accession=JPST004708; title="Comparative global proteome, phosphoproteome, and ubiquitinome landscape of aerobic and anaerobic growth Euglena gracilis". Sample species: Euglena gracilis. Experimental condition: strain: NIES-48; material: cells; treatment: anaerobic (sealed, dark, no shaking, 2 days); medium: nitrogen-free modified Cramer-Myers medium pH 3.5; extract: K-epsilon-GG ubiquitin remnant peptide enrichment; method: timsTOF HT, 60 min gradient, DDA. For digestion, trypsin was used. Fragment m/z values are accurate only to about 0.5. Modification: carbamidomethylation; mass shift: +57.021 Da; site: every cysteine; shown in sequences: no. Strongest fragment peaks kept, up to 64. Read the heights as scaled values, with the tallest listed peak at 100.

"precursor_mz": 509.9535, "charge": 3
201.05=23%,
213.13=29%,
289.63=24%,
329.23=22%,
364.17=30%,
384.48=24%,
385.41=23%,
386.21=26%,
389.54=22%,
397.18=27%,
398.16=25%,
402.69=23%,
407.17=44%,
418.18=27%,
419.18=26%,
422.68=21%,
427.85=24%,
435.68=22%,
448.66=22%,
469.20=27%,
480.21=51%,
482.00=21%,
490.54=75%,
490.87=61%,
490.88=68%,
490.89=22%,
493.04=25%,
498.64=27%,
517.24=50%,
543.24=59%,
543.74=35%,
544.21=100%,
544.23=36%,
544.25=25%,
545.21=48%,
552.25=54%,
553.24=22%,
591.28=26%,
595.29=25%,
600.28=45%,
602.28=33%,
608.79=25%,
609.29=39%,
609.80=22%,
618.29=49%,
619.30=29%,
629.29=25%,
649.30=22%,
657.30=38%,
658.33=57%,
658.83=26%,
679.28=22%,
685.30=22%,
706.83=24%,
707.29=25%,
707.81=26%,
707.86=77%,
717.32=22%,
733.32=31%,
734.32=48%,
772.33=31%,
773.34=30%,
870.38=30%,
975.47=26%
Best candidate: IVVIQK[+114.0429]DTVENR
Confidence in the match: 99%
Alternative assignments: none
PTMs: a diglycine remnant of ubiquitin on K6
Formula: C65H114N20O22
Precursor error: -2.0 ppm
Matched intensity: 20%
Cleavages seen: 9 of 11
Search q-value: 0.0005
Protein: Polypyrimidine tract-binding protein 1/2 (PTBP-E, A0AA51YE80)
Protein positions: 133-144
Neutral mass: 1526.839 Da
Residues the ladder does not order: E10-R12
Peaks accounted for: 418.18 [y3]; 517.24 [y4]; 618.29 [y5]; 733.32 [y6]; 975.47 [y7]; 552.25 [y8(2+)]; 609.29 [y9(2+)]; 658.33 [y10(2+)]; 707.86 [y11(2+)]; 213.13 [b2]